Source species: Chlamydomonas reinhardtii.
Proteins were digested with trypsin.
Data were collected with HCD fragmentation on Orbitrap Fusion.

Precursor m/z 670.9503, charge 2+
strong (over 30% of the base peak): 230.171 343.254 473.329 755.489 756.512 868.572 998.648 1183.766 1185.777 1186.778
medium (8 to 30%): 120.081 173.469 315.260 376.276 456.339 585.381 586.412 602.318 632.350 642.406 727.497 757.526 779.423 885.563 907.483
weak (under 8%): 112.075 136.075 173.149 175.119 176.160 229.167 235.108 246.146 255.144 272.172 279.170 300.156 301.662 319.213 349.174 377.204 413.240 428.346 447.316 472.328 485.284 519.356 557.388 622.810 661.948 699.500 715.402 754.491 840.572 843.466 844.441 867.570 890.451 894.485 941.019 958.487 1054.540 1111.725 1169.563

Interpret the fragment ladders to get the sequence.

The uncharged mass of the precursor at m/z 670.9503 (2+) is 1339.886 Da.

Reading the y ions from the C-terminus, with water plus a proton (19.018) as the start:
y1 376.276: +357.258 = K(+229.16)
y2 473.329: +97.053 = P
y3 586.412: +113.083 = L/I
y4 699.500: +113.088 = L/I
y5 756.512: +57.012 = G
y6 885.563: +129.051 = E
y7 998.648: +113.085 = L/I
How far from the last y ion to MH+? 342.25 = L/I with the terminal +229.16

The b series goes from the N-terminus, and its starting value is a proton (1.007):
b1 343.254: +342.247 = L/I with the terminal +229.16
b2 456.339: +113.085 = L/I
b3 585.381: +129.042 = E
b4 642.406: +57.025 = G
b5 755.489: +113.083 = L/I
b6 868.572: +113.083 = L/I
From the last b ion to the whole peptide (MH+ - H2O): 454.31 = a gap (could be K(+229.16) + P, in either order)

[TMT6plex]-ILEGILPK[TMT6plex] is the matched peptide, and its calculated mass is 1339.884 Da. The masses do not tell L from I, so that choice is not read from the ladders.

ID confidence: 99%
Labelled peaks: 230.17: tag ion; 300.16: internal LEG; 315.26: a1; 343.25: b1; 376.28: y1; 413.24: internal LEGI; 428.35: a2; 456.34: b2; 473.33: y2; 557.39: a3; 585.38: b3; 586.41: y3; 642.41: b4; 661.95: parent-H2O++; 699.50: y4; 727.50: a5; 755.49: b5; 756.51: y5; 840.57: a6; 868.57: b6; 885.56: y6; 998.65: y7